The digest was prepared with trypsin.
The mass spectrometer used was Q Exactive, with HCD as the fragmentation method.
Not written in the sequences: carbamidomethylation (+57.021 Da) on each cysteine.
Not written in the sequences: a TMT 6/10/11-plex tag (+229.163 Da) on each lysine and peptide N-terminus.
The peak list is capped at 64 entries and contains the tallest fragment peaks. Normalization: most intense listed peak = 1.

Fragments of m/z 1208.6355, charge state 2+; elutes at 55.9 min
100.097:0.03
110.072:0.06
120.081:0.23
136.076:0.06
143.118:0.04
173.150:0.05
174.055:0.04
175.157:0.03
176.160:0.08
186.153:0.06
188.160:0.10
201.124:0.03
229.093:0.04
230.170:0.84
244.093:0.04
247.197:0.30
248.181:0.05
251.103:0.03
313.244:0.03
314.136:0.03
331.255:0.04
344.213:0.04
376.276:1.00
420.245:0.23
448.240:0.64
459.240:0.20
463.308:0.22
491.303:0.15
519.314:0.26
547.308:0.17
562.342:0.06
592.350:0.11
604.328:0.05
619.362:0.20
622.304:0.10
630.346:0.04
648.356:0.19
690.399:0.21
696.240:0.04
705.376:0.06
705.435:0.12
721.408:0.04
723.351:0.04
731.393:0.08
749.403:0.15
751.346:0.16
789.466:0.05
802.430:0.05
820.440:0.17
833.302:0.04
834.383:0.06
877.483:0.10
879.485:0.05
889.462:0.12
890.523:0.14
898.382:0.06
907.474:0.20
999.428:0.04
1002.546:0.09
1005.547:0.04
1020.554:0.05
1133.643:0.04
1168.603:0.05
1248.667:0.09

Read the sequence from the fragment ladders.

A precursor at m/z 1208.6355 with charge 2+ means a neutral mass of 2415.256 Da.

From a start of water plus a proton (19.018), the y ions read from the C-terminal end:
y1 376.276: +357.258 = K(+229.16)
y2 491.303: +115.027 = D
y3 562.342: +71.039 = A
y4 619.362: +57.020 = G
y5 690.399: +71.037 = A
y6 789.466: +99.067 = V
y7 890.523: +101.057 = T
y8 1005.547: +115.024 = D
y9 1168.603: +163.056 = Y
Last y ion to whole peptide (MH+): 1247.66 = a gap that this step does not resolve

The b series goes from the N-terminus, and its starting value is a proton (1.007):
b? 448.240: +447.233 = perhaps A + M(+15.99), or M + S, after taking off the terminal +229.16 (order unknown)
b? 547.308: +99.068 = V
b? 648.356: +101.048 = T
b? 749.403: +101.047 = T
b? 820.440: +71.037 = A
b? 907.474: +87.034 = S
b? 1020.554: +113.080 = L/I
b? 1133.643: +113.089 = L/I
b? 1248.667: +115.024 = D

These steps get as far as [gap 447.233]VTTASLLDYDTVAGADK, leaving the gaps open. Read L as L or I.

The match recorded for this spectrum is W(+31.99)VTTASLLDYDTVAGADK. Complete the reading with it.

447.233 = (+229.16)-W(+31.99) (calculated 447.232)
The whole peptide comes to 2415.258 Da, against 2415.256 measured.

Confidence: 0.90
Peak annotations:
376.276 y1
491.303 y2
562.342 y3
619.362 y4
690.399 y5
789.466 y6
890.523 y7
1005.547 y8
1168.603 y9
448.240 b1
547.308 b2
648.356 b3
749.403 b4
820.440 b5
907.474 b6
1020.554 b7
1133.643 b8
1248.667 b9
630.346 b3-H2O
731.393 b4-H2O
802.430 b5-H2O
889.462 b6-H2O
1002.546 b7-H2O
420.245 a1
519.314 a2
721.408 a4
201.124 int VT
244.093 int GAD
136.076 imm(Y)
230.170 intact tag